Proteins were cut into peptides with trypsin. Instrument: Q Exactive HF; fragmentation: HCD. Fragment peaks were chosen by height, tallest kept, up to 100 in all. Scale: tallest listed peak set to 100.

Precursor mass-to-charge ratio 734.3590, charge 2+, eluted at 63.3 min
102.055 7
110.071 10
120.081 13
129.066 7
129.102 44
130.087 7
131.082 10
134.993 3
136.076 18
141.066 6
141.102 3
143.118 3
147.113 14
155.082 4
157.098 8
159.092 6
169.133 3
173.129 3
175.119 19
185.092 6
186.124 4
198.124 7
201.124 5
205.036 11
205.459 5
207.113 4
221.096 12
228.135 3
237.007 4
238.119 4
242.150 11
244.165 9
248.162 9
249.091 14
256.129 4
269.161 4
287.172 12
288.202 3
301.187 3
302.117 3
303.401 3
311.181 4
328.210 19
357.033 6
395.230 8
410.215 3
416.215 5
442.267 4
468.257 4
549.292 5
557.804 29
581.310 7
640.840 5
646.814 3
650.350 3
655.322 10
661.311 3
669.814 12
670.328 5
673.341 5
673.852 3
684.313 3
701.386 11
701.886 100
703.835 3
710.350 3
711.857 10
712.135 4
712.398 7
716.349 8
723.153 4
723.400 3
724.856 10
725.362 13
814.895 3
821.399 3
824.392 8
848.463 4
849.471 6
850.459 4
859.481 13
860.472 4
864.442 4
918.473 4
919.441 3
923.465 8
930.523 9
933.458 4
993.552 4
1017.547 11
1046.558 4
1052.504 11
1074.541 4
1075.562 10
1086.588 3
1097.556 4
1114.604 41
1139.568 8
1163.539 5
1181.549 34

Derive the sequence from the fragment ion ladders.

Since the precursor at m/z 734.3590 has charge 2+, its neutral mass is 1466.703 Da.

For the y series, read from the C-terminus and start from water plus a proton (19.018):
y1 147.113: +128.095 = K
y2 248.162: +101.049 = T
y3 395.230: +147.068 = F
y4 581.310: +186.080 = W
y5 710.350: +129.040 = E
y6 824.392: +114.042 = N
y7 923.465: +99.073 = V
y8 1052.504: +129.039 = E
y9 1181.549: +129.045 = E
Spacing between the final y ion and MH+: 286.16 = an unassigned stretch

Series: b; read from: N-terminus; start: a proton (1.007):
b(n) 287.172: +286.165 = an unassigned stretch
b(n) 416.215: +129.043 = E

So far the sequence reads [286.165 Da]EEVNEWFTK, with masses in place of the unread parts.

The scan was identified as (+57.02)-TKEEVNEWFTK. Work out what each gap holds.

Gap 286.165 -> (+57.02)-TK (286.164)
Total: 1466.704 Da calculated, 1466.703 Da from the precursor.

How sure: very likely, 85%
Fragment annotation: 147.11 y1, 248.16 y2, 395.23 y3, 581.31 y4, 710.35 y5, 824.39 y6, 923.47 y7, 1052.50 y8, 1181.55 y9, 655.32 y10++, 287.17 b2, 416.22 b3, 661.31 b10++, 129.10 y1-H2O, 130.09 y1-NH3, 1163.54 y9-H2O, 646.81 y10-NH3++, 269.16 b2-H2O, 131.08 a1, 725.36 p-H2O++, 102.06 immonium E, 120.08 immonium F, 159.09 immonium W